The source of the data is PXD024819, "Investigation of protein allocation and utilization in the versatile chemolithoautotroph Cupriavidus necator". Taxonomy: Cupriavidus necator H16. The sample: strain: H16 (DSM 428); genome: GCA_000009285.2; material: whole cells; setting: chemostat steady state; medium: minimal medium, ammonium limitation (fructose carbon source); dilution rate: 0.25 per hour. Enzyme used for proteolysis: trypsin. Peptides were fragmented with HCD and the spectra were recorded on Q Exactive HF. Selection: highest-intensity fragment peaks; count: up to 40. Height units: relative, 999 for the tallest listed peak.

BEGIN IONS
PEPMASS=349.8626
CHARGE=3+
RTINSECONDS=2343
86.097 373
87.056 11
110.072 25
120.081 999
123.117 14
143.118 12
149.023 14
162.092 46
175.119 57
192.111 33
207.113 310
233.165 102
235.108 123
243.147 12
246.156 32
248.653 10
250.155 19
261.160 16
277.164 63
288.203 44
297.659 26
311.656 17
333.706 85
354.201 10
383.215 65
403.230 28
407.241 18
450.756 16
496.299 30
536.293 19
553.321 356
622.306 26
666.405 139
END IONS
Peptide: FSFIGLHAR [secure, 99%]
PTMs: none; Mass error: -0.2 ppm; Share of listed intensity explained: 91%; Bond coverage: 8 of 8; Species: Cupriavidus necator
Fragment matches: 86.097 -> imm. L/I, 110.072 -> imm. H, 120.081 -> imm. F, 175.119 -> y1, 192.111 -> y3++, 207.113 -> a2, 233.165 -> internal FI-CO, 235.108 -> b2, 246.156 -> y2, 248.653 -> y4++, 261.160 -> internal FI, 277.164 -> y5++, 333.706 -> y6++, 383.215 -> y3, 407.241 -> y7++, 450.756 -> y8++, 496.299 -> y4, 536.293 -> y5-NH3, 553.321 -> y5, 666.405 -> y6